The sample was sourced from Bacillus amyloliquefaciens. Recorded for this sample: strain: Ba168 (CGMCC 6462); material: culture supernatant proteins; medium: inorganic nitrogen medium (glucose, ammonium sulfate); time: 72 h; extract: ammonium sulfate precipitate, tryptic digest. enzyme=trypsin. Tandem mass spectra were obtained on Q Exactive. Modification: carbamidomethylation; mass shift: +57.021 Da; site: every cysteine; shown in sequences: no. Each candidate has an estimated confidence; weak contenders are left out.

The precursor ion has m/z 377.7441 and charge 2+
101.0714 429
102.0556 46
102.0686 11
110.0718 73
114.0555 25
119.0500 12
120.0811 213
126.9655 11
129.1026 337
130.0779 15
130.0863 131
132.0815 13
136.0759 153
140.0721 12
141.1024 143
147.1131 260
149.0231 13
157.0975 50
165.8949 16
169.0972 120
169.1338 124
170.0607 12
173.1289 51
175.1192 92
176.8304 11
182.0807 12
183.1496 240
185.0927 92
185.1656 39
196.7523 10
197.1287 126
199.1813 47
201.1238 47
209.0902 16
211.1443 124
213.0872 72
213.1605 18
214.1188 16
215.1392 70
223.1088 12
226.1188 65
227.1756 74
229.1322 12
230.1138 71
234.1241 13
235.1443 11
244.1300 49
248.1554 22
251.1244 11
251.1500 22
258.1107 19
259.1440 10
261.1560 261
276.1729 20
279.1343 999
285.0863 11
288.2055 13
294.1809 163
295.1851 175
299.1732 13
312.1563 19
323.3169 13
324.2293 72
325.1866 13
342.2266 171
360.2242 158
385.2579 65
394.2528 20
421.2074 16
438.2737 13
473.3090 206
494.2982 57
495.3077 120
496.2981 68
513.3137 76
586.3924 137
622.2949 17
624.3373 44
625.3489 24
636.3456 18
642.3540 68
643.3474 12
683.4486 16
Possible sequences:
1. APIIVNK [50%]
2. APLIVNK [50%]
Precursor neutral mass: 753.474 Da
Labelled peaks (top candidate): 147.1131 is y1, 261.1560 is y2, 360.2242 is y3, 473.3090 is y4, 586.3924 is y5, 683.4486 is y6, 342.2266 is y6(2+), 169.0972 is b2, 129.1026 is y1-H2O, 130.0863 is y1-NH3, 244.1300 is y2-NH3, 141.1024 is a2, 324.2293 is internal PII